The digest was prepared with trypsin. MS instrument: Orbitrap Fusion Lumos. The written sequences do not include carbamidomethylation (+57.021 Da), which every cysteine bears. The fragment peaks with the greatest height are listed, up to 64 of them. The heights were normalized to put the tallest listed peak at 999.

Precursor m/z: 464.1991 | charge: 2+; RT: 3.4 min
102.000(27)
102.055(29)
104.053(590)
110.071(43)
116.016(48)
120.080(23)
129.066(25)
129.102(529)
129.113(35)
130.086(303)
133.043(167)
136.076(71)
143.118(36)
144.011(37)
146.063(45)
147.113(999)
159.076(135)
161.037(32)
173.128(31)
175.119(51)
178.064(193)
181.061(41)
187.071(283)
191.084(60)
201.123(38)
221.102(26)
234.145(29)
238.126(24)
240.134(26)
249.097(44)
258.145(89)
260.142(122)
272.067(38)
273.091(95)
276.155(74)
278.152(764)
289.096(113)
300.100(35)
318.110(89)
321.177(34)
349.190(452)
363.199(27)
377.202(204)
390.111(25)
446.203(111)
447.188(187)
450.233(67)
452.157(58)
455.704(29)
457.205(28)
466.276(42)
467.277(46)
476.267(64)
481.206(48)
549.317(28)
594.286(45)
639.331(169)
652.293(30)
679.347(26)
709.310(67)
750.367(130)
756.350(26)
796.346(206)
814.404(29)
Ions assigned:
ion	m/z
y1 +K	147.113
y2 +S	234.145
y3 +S	321.177
y4 +C	481.206
y5 +I	594.286
y6 +D	709.310
y7 +S	796.346
b4	447.188
y1-H2O	129.102
y1-NH3	130.086
a2	191.084
imm M	104.053
imm C(cam)	133.043
Proposed peptide: MSDICSSK
Estimated confidence: firm
Calculated mass: 926.3838 Da
Precursor error: -0.1 ppm
Matched intensity: 43%
Bond coverage: 7 of 7
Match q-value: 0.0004
Residues the ladder does not order: none